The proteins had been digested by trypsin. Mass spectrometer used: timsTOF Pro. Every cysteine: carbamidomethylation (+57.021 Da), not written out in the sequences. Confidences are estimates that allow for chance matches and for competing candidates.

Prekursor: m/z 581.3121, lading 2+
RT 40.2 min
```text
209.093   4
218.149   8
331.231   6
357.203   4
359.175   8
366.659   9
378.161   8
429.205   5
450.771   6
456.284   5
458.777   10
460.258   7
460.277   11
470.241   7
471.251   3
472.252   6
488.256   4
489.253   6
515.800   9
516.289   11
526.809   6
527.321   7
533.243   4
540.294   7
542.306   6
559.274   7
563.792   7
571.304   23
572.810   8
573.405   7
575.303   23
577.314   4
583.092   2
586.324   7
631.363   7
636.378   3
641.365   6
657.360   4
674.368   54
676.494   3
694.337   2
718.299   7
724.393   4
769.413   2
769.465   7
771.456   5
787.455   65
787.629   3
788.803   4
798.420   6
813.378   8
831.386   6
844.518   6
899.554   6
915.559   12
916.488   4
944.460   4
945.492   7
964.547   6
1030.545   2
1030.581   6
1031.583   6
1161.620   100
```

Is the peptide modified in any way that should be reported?
No, none.

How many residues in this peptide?
Its length is 10 residues.

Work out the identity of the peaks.
1161.620 p, 787.455 y7, 674.368 y6, 575.303 y5, 915.559 y8, 460.277 y4, 515.800 y9++, 218.149 y2, 572.810 p-NH3++, 813.378 b7-H2O, 460.258 a4, 470.241 b4-H2O, 1031.583 y9 13C, 331.231 y3, 1030.581 y9, 831.386 b7, 456.284 int(DKLV), 488.256 b4, 944.460 b8

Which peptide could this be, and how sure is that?
MDKLVDELAK
Reliability: secure, 99%
Alternative assignments: nothing close

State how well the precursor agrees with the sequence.
From the calculated m/z, 581.3128, an error of -1.3 ppm follows.

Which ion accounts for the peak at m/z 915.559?
mz=915.559; ion=y8; description=the last 8 residues (KLVDELAK), charge 1+

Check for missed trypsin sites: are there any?
Missed cleavages: 1; C-terminal to K3.